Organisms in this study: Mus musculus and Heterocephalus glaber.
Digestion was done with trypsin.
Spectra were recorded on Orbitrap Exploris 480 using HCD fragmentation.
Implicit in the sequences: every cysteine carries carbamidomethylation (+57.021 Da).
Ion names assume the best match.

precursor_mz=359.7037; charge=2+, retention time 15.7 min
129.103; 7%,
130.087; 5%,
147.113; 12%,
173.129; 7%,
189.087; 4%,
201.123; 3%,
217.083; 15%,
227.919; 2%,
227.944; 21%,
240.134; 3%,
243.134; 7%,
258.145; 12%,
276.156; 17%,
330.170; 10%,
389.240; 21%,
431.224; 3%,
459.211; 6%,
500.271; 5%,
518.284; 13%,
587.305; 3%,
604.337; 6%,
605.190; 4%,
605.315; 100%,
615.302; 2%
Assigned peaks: a2 = 173.129 | b2 = 201.123 | int LE = 243.134 | y3-H2O = 258.145 | y3 = 276.156 | b5 = 500.271 | y5 = 518.284 | y6-H2O = 587.305 | y6 = 605.315
First choice: LSLEGLS (confidence 45%); else LSIEGIS (confidence 45%)
Mass alone cannot separate the I and L versions.
Neutral mass: 717.393 Da